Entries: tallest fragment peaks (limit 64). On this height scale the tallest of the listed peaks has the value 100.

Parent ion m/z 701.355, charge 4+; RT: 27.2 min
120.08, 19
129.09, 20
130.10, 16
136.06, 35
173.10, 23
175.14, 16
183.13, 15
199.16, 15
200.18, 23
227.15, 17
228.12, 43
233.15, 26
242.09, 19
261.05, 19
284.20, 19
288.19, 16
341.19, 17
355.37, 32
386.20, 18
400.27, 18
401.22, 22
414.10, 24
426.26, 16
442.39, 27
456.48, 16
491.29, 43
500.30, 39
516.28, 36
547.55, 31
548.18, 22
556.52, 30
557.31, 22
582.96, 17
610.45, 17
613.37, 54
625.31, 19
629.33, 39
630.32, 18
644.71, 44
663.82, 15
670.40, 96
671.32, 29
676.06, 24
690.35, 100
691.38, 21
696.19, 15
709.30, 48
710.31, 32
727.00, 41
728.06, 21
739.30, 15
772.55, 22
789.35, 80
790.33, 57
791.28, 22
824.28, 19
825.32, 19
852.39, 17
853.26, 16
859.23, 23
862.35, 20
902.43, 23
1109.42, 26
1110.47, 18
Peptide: SNHHC[Carbamidomethyl]YISILNIIQGEVDPTQVHK
Estimated probability: 90%
Runners-up: none found
Modified residues: carbamidomethylation on C5 | Molecular formula: C122H192N36O38S | Intensity explained: 33% | Bond coverage: 9 of 23 | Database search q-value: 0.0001 | Source protein: Tubulin gamma-1 chain (gammaTub23C, P23257) | Taxon: Drosophila melanogaster | Observed mass: 2801.391 Da | Order not fixed by the main ion series: S1-Y6, I7-S8, I13-Q14, G15-V17, P19-V22, H23-K24
Interpreted peaks: [(670.40, "b11^2"), (789.35, "y14^2"), (613.37, "b10^2"), (709.30, "y6"), (727.00, "b12^2"), (500.30, "b8^2"), (136.06, "imm(Y)"), (355.37, "y6^2"), (1109.42, "y10"), (676.06, "y12^2"), (902.43, "y16^2"), (129.09, "y1-H2O"), (824.28, "y7"), (284.20, "y2"), (400.27, "b6^2"), (1110.47, "y10 13C")]

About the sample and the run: The study covers Drosophila melanogaster and Homo sapiens. The sample: strain: S2. Digestion: trypsin. Run on Orbitrap Fusion. Expect fragment mass errors of up to 0.5 m/z.